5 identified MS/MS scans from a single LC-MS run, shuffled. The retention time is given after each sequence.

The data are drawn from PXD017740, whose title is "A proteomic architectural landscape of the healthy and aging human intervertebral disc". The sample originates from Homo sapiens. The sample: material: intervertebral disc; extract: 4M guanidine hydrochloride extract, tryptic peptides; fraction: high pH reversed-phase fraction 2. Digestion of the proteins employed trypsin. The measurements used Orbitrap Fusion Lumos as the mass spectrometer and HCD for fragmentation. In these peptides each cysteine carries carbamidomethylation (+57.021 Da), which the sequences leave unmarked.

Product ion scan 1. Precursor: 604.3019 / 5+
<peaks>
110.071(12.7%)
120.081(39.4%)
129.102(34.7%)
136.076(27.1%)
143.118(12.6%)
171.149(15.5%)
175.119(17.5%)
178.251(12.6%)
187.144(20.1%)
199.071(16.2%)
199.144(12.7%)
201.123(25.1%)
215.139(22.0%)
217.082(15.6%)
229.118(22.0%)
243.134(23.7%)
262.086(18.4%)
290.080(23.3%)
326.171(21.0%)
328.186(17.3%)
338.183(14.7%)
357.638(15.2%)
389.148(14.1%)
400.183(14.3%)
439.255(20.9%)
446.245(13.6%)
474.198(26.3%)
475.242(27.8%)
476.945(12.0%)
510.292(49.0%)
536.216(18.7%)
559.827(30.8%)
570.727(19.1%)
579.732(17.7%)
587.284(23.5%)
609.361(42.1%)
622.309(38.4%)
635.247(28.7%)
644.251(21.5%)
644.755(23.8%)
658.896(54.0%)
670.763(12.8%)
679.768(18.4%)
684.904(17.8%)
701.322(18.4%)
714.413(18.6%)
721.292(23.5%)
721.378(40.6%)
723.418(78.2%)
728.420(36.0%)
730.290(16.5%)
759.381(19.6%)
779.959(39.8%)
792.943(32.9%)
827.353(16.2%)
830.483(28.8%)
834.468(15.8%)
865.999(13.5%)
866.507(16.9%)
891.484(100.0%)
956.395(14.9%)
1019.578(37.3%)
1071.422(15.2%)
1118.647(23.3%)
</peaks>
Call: CEVMHGIEDSEATLEVVVKGIVFHYR - confident, 99%
Fragment annotation: 175.12 -> y1; 338.18 -> y2; 475.24 -> y3; 622.31 -> y4; 721.38 -> y5; 834.47 -> y6; 891.48 -> y7; 446.25 -> y7^2+; 1019.58 -> y8; 510.29 -> y8^2+; 1118.65 -> y9; 559.83 -> y9^2+; 609.36 -> y10^2+; 658.90 -> y11^2+; 723.42 -> y12^2+; 779.96 -> y13^2+; 830.48 -> y14^2+; 866.00 -> y15^2+; 290.08 -> b2; 389.15 -> b3; 357.64 -> b6^2+; 827.35 -> b7; 956.40 -> b8; 1071.42 -> b9; 536.22 -> b9^2+; 579.73 -> b10^2+; 644.25 -> b11^2+; 679.77 -> b12^2+; 730.29 -> b13^2+; 714.41 -> y12-H2O^2+; 570.73 -> b10-H2O^2+; 635.25 -> b11-H2O^2+; 670.76 -> b12-H2O^2+; 721.29 -> b13-H2O^2+; 262.09 -> a2; 171.15 -> int. VV-CO; 187.14 -> int. TL-CO; 199.07 -> int. SE-H2O; 199.14 -> int. VV; 201.12 -> int. EV-CO; 215.14 -> int. TL; 217.08 -> int. SE; 229.12 -> int. EV; 243.13 -> int. IE; 328.19 -> int. EVV; 110.07 -> imm(H); 120.08 -> imm(F); 136.08 -> imm(Y); 644.76 -> b11^2+ isotope; 866.51 -> y15^2+ isotope
Recorded at 148.9 min

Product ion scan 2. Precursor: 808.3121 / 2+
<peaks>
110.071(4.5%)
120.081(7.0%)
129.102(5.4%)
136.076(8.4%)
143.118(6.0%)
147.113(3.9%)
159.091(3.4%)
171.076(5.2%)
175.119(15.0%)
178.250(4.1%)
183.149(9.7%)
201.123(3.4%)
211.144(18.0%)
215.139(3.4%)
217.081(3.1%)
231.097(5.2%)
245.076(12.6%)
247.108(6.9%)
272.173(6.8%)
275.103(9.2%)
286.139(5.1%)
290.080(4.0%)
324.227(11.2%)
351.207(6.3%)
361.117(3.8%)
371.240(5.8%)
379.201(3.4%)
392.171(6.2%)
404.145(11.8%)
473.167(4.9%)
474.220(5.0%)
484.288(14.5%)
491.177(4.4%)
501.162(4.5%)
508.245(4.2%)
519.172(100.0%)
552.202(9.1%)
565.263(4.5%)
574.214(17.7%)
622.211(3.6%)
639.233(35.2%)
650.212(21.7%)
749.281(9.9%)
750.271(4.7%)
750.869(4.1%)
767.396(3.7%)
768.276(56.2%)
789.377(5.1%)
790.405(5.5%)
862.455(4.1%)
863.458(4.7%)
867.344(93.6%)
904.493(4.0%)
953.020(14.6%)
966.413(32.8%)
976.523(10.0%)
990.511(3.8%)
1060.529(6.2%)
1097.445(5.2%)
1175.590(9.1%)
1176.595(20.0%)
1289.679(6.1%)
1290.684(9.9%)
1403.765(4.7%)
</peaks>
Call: [Gln->pyro-Glu]-QYEDMVVESCGCR - confident, 99%
Fragment annotation: 175.12 -> y1; 392.17 -> y3; 552.20 -> y4; 639.23 -> y5; 768.28 -> y6; 867.34 -> y7; 966.41 -> y8; 1097.45 -> y9; 275.10 -> b2; 404.15 -> b3; 519.17 -> b4; 650.21 -> b5; 749.28 -> b6; 622.21 -> y5-NH3; 750.27 -> y6-H2O; 501.16 -> b4-H2O; 247.11 -> a2; 491.18 -> a4; 217.08 -> int. ES; 245.08 -> int. ED; 136.08 -> imm(Y)
Recorded at 93.3 min

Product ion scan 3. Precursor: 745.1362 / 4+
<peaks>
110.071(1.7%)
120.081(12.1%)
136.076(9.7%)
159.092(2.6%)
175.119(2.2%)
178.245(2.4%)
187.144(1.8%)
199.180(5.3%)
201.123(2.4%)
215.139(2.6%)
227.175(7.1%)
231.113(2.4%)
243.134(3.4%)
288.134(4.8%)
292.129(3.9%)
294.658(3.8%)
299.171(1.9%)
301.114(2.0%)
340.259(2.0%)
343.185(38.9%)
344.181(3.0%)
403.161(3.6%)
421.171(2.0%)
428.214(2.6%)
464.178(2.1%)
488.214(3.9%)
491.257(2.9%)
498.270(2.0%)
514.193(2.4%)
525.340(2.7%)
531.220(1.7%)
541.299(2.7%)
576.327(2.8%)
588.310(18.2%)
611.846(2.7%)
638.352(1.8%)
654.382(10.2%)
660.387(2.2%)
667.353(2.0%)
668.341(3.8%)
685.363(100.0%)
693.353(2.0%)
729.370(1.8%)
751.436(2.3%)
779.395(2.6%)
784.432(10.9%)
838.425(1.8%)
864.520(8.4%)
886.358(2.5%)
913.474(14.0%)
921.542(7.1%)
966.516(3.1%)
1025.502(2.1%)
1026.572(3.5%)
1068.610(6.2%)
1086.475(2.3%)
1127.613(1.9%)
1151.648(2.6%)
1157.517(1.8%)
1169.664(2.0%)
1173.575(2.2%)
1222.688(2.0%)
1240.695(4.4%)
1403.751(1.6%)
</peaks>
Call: ILLGQEPIGFTAYQGDFTIEVPPSTQR - confident, 99%
Fragment annotation: 175.12 -> y1; 491.26 -> y4; 588.31 -> y5; 294.66 -> y5^2+; 685.36 -> y6; 343.19 -> y6^2+; 784.43 -> y7; 913.47 -> y8; 1127.61 -> y10; 227.18 -> b2; 340.26 -> b3; 525.34 -> b5; 654.38 -> b6; 751.44 -> b7; 864.52 -> b8; 921.54 -> b9; 1068.61 -> b10; 1169.66 -> b11; 1240.70 -> b12; 1403.75 -> b13; 667.35 -> y6-H2O; 668.34 -> y6-NH3; 1151.65 -> b11-H2O; 1222.69 -> b12-H2O; 199.18 -> a2; 187.14 -> int. TI-CO; 215.14 -> int. TI; 243.13 -> int. IE; 292.13 -> int. YQ; 299.17 -> int. LGQ; 301.11 -> int. QGD; 344.18 -> int. TIE; 421.17 -> int. GDFT; 428.21 -> int. LGQE; 464.18 -> int. YQGD; 120.08 -> imm(F); 136.08 -> imm(Y)
Recorded at 149.3 min

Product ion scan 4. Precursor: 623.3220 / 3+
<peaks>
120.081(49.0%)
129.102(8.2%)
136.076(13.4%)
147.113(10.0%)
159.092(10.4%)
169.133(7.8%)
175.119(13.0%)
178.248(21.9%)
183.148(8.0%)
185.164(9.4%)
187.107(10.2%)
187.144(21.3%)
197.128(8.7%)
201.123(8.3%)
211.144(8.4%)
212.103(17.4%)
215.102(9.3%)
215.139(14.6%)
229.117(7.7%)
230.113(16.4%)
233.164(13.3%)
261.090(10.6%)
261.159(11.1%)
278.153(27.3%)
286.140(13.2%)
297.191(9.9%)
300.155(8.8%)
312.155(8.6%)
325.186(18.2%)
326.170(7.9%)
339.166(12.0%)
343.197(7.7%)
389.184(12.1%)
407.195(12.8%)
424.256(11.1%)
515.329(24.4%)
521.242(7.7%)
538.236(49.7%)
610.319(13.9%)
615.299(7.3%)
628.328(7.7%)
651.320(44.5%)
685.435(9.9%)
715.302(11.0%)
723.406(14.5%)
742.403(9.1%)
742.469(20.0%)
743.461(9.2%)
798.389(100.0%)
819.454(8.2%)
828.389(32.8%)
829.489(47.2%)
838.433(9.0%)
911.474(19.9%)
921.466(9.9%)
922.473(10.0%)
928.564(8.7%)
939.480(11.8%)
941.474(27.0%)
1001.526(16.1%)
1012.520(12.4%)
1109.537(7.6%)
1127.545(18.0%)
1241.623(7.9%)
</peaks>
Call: GATIVDALDTLFIMEMK - confident, 99%
Fragment annotation: 147.11 -> y1; 278.15 -> y2; 407.20 -> y3; 538.24 -> y4; 651.32 -> y5; 798.39 -> y6; 911.47 -> y7; 1012.52 -> y8; 1127.55 -> y9; 230.11 -> b3; 343.20 -> b4; 628.33 -> b7; 129.10 -> y1-H2O; 389.18 -> y3-H2O; 1109.54 -> y9-H2O; 212.10 -> b3-H2O; 325.19 -> b4-H2O; 424.26 -> b5-H2O; 610.32 -> b7-H2O; 723.41 -> b8-H2O; 838.43 -> b9-H2O; 939.48 -> b10-H2O; 187.11 -> int. VD-CO; 187.14 -> int. TI-CO; 197.13 -> int. TI-H2O; 201.12 -> int. LD-CO; 215.10 -> int. VD; 215.14 -> int. TI; 229.12 -> int. LD; 233.16 -> int. LF-CO; 261.09 -> int. ME; 261.16 -> int. LF; 286.14 -> int. VDA; 300.16 -> int. DAL; 521.24 -> int. FIME; 120.08 -> imm(F)
Recorded at 156.0 min

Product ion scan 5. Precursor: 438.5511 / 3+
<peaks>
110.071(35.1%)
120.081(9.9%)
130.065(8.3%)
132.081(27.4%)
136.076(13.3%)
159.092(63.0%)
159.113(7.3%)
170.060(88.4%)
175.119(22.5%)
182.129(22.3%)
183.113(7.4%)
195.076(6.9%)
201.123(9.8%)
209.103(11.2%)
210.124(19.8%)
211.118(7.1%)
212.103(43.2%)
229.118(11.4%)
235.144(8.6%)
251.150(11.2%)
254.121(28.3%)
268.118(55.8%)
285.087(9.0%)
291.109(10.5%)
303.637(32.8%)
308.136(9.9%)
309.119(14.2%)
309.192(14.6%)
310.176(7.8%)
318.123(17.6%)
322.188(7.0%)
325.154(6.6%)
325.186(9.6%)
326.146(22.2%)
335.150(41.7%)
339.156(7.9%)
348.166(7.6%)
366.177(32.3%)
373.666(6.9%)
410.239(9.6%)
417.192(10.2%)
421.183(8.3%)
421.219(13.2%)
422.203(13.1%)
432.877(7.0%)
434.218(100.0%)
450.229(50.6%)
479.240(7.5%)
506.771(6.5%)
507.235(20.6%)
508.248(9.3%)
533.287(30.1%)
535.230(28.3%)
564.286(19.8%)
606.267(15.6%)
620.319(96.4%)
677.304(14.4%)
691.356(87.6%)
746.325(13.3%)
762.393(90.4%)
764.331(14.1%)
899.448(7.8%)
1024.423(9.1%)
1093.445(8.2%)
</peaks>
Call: WDLHAASVVCR - confident, 99%
Fragment annotation: 175.12 -> y1; 335.15 -> y2; 434.22 -> y3; 533.29 -> y4; 620.32 -> y5; 691.36 -> y6; 762.39 -> y7; 899.45 -> y8; 450.23 -> y8^2+; 506.77 -> y9^2+; 564.29 -> y10^2+; 318.12 -> y2-NH3; 417.19 -> y3-NH3; 432.88 -> precursor-NH3^3+; 201.12 -> int. DL-CO; 209.10 -> int. HA; 229.12 -> int. DL; 251.15 -> int. LH; 322.19 -> int. LHA; 366.18 -> int. DLH; 110.07 -> imm(H); 159.09 -> imm(W)
Recorded at 66.3 min